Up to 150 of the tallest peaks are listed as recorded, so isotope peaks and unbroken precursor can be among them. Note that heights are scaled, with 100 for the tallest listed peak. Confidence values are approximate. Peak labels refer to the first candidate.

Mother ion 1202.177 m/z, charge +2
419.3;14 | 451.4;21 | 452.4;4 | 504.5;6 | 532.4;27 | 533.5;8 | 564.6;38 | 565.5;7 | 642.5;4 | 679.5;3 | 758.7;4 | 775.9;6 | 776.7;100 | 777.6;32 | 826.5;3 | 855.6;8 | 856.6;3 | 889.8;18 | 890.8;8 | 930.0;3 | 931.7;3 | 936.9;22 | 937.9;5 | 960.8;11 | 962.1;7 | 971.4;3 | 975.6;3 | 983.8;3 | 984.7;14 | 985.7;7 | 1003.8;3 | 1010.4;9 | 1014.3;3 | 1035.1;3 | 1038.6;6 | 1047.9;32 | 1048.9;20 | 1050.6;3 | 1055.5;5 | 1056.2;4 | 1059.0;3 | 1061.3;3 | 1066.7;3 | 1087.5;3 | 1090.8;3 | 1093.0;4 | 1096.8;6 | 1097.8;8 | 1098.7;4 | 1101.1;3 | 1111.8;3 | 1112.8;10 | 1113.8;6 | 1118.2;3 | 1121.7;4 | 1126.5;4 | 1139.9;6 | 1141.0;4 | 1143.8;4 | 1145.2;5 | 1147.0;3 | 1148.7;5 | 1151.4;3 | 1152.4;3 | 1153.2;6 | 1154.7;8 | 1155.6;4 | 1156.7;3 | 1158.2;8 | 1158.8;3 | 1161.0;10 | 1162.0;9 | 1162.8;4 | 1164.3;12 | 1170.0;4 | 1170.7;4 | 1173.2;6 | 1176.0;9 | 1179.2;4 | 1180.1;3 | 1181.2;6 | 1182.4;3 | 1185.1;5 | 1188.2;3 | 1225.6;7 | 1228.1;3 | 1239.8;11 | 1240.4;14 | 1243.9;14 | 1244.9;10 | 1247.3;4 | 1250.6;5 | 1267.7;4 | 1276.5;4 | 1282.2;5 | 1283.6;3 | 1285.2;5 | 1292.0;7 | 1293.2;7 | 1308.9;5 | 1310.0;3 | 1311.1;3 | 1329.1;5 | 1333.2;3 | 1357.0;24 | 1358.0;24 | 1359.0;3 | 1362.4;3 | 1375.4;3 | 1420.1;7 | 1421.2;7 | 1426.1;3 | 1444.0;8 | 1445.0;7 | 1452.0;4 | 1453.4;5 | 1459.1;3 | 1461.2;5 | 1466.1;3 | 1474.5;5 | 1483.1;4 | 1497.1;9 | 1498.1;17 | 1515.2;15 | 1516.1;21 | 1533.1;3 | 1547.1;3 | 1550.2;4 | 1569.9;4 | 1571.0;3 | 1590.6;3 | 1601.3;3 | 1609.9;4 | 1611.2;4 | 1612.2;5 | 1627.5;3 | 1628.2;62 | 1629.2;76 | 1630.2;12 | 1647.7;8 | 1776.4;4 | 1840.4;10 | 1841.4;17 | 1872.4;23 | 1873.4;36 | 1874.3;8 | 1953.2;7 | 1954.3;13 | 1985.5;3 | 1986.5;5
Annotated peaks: y1 at 451.4; y2 at 564.6; y3 at 679.5; y4 at 776.7; y5 at 889.8; y6 at 960.8; y7 at 1047.9; y8 at 1161.0; y9 at 1292.0; y10 at 1420.1; y14 at 1872.4; y14(2+) at 936.9; b1 at 419.3; b2 at 532.4; b5 at 855.6; b6 at 984.7; b7 at 1112.8; b8 at 1243.9; b9 at 1357.0; b10 at 1444.0; b11 at 1515.2; b12 at 1628.2; b14 at 1840.4; b15 at 1953.2; y4-18 at 758.7; b11-18 at 1497.1; b11-17 at 1498.1; a2 at 504.5; y1 M+1 at 452.4; b2 M+1 at 533.5; y2 M+1 at 565.5; y4 M+1 at 777.6; b5 M+1 at 856.6; y5 M+1 at 890.8; b6 M+1 at 985.7; y7 M+1 at 1048.9; b7 M+1 at 1113.8; y8 M+1 at 1162.0; b8 M+1 at 1244.9; b9 M+1 at 1358.0; y10 M+1 at 1421.2; b10 M+1 at 1445.0; b12 M+1 at 1629.2
Best hit: [TMTpro]-NLPPEEQMISALPDIK[TMTpro]
Posterior probability: 0.99
Molecular formula: C95[13C]14H181N21[15N]4O32S
Calculated mass: 2402.3376 Da
Intensity explained: 58%
Bonds covered: 13 of 15
Order not shown by the fragments: P3-E5

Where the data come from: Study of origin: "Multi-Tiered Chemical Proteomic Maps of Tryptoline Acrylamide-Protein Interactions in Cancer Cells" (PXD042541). The analysed material came from Homo sapiens. Recorded for this sample: strain: Ramos; material: cells. The proteins were cleaved with trypsin. Which fragmentation method? CID. Fragment m/z values are accurate only to about 0.5.